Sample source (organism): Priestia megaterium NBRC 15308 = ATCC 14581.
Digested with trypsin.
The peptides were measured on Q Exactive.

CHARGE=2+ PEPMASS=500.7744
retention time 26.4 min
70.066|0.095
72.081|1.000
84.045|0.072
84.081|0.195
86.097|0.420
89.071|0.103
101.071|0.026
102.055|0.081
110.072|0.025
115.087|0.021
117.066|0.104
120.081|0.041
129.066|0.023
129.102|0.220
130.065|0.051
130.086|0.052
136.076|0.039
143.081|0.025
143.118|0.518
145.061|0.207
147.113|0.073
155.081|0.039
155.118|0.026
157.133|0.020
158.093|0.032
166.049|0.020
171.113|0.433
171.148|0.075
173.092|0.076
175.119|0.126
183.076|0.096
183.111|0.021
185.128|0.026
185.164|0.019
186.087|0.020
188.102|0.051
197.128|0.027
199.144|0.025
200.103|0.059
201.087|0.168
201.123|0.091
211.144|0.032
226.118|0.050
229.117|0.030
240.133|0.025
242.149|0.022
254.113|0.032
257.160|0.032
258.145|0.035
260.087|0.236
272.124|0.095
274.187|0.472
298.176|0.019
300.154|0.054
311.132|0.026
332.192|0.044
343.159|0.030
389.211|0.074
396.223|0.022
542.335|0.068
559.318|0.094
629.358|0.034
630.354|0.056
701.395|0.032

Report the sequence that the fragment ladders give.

Precursor m/z = 500.7744, charge = 2+, neutral mass = 999.534 Da.

From a start of water plus a proton (19.018), the y ions read from the C-terminal end:
y1 175.119: +156.101 = R
y2 274.187: +99.068 = V
y3 389.211: +115.024 = D
y5 559.318: +170.107 = maybe A + V, or G + L/I; order not shown
y6 630.354: +71.036 = A
y7 701.395: +71.041 = A
Last y ion to whole peptide (MH+): 299.15 = maybe L/I + W; order not shown

b ladder as read from the N-terminus, with a proton (1.007) as the base:
b2 171.113: +170.106 = maybe A + V, or G + L/I; order not shown
b3 300.154: +129.041 = E

These singly charged ions give only part of the sequence: [170.106 Da]EAA[170.107 Da]DVR.

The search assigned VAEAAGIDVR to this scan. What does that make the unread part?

170.106: VA, 170.106 by calculation
170.107: GI, 170.106 by calculation
Calculated mass 999.535 Da; observed 999.534 Da.

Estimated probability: 99%
Peaks accounted for:
ion	m/z
immonium V	72.081
immonium E-H2O	84.045
immonium L/I	86.097
internal-AG-CO	101.071
immonium E	102.055
internal-AA-CO	115.087
internal-AG	129.066
internal-AA	143.081
a2	143.118
y1-NH3	158.093
b2	171.113
internal-AE-CO	173.092
y1	175.119
internal-AE-H2O	183.076
internal-AAG	200.103
internal-AE	201.087
internal-ID-CO	201.123
internal-ID	229.117
internal-AGI	242.149
internal-AEA-H2O	254.113
y2-NH3	257.160
internal-AEA	272.124
y2	274.187
b3	300.154
internal-AEAA	343.159
y3	389.211
y5	559.318
y6	630.354
y7	701.395